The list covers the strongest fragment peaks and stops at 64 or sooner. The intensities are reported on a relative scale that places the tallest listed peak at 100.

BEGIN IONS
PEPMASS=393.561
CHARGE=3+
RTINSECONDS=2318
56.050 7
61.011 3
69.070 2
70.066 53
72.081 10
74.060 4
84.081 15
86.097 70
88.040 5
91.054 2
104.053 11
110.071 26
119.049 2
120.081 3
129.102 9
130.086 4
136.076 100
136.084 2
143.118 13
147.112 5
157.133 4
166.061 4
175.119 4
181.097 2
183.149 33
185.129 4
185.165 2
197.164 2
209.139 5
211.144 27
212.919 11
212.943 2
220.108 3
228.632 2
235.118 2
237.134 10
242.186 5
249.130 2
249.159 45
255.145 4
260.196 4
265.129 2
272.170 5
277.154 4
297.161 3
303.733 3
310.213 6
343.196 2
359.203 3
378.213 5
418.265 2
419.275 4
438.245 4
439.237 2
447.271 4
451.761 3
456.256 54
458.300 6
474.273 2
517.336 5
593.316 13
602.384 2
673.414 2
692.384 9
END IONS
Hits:
#1 YLPIVHPSPR (confidence 0.99)
Intensity explained: 75%
Backbone bonds with an ion: 7 of 9
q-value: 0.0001
Taxon: Fructobacillus tropaeoli
Residues whose order the peaks leave open: Y1-L2, P3-I4
Labelled peaks: 70.066 = immonium P, 72.081 = immonium V, 86.097 = immonium L/I, 110.071 = immonium H, 136.076 = immonium Y, 175.119 = y1, 183.149 = LP-CO internal, 209.139 = VH-CO internal, 211.144 = LP internal, 228.632 = y4²⁺, 235.118 = HP internal, 237.134 = VH internal, 249.159 = a2, 255.145 = y2-NH3, 272.170 = y2, 277.154 = b2, 297.161 = y5²⁺, 310.213 = PIV internal, 359.203 = y3, 438.245 = y4-H2O, 447.271 = PIVH internal, 451.761 = y8²⁺, 456.256 = y4, 593.316 = y5, 692.384 = y6

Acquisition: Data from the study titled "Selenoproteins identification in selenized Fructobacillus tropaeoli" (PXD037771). The sample was taken from Fructobacillus tropaeoli. Cell-free extract separated by SEC (Superdex 200) with ICP-MS detection of Se; main peak collected, reduced (DTT), alkylated (iodoacetamide), trypsin digested on filter; nanoLC C18 90 min gradient, Q Exactive HF MS/MS. Conditions of this sample: strain: CRL 2034; material: cell-free extract; medium: MRSf; time: 24 h growth; extract: size-exclusion chromatography selenium peak fraction, trypsin digest. enzyme=trypsin. Precursors were fragmented using HCD; instrument: Q Exactive HF.